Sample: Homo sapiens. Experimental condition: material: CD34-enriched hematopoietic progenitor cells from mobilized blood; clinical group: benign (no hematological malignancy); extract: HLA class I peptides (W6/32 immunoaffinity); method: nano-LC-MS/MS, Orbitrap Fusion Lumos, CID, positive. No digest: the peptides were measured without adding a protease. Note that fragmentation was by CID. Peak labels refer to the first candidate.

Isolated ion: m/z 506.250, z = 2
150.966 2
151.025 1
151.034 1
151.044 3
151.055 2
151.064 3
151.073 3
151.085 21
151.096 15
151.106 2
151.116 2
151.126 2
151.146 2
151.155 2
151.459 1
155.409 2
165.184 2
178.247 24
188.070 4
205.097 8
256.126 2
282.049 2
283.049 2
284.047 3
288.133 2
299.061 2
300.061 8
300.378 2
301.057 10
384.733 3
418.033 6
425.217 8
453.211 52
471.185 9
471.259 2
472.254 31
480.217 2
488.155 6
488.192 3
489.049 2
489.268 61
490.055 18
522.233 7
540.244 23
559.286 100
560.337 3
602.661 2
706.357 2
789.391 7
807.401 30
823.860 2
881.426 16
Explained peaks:
| m/z | ion |
|---|---|
| 205.097 | y1 +W |
| 472.254 | y4 +PGI |
| 559.286 | y5 +S |
| 706.357 | y6 +F |
| 453.211 | b4 |
| 540.244 | b5 +S |
| 807.401 | b8 +PGI |
| 288.133 | b3-H2O |
| 522.233 | b5-H2O |
| 789.391 | b8-H2O |
| 425.217 | a4 |
Candidates, best first:
* ASFFSPGIW	99%
PTMs: none
Protein: V-type proton ATPase subunit S1 (ATP6AP1, Q15904)
Residues: 419-427
Taxon: Homo sapiens
Measured neutral mass: 1010.485 Da